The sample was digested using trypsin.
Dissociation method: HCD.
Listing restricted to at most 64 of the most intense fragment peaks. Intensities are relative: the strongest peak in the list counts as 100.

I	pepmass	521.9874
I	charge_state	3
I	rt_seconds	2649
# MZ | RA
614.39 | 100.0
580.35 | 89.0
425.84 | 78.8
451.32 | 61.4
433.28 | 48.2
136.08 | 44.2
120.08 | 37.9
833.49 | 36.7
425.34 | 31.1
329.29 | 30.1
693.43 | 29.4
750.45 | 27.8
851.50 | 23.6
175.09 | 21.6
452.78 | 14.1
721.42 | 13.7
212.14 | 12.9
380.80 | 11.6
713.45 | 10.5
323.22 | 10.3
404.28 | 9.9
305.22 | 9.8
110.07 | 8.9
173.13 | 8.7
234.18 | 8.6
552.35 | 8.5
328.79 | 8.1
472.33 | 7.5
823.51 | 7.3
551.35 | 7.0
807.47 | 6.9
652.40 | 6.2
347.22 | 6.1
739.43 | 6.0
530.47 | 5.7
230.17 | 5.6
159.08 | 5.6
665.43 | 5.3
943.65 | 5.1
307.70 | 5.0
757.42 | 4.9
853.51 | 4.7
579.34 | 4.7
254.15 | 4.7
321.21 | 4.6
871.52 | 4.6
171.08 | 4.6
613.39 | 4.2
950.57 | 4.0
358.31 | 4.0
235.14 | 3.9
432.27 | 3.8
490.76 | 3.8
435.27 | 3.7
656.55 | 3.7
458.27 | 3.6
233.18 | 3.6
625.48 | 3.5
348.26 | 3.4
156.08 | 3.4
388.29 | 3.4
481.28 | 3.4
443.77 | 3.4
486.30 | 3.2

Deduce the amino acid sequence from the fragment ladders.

The precursor ion (m/z 521.9874, charge 3+) has a neutral mass of 1562.940 Da.

y series, read from the C-terminus, beginning at water plus a proton (19.018):
y1 451.32: +432.30 = K(+304.21)
y2 614.39: +163.07 = Y
y3 713.45: +99.06 = V
y5 871.52: +158.07 = maybe A + S, or G + T; order not shown
Gap between the last y ion and the whole peptide (MH+): 692.43 = an unread stretch

The b ions, taken from the N-terminus, build up from a proton (1.007):
b1 433.28: +432.27 = Q with the terminal +304.21
b2 580.35: +147.07 = F
b3 693.43: +113.08 = L/I
b4 750.45: +57.02 = G
b5 851.50: +101.05 = T
b6 950.57: +99.07 = V
The whole peptide (MH+ - H2O) lies 595.37 above the last b ion, matching maybe K(+304.21) + Y; order not shown

Match: (+304.21)-QFLGTVYK(+304.21), calculated mass 1562.932 Da. The mass differences alone cannot distinguish L from I.

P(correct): 90%
Peaks accounted for:
y1	451.32
y2	614.39
y2++	307.70
y3	713.45
y5	871.52
b1	433.28
b2	580.35
b3	693.43
b4	750.45
b5	851.50
b6	950.57
y5-H2O	853.51
b5-H2O	833.49
a2	552.35
a3	665.43
a5	823.51
int(GT)	159.08
immonium F	120.08
immonium Y	136.08
cleaved tag	305.22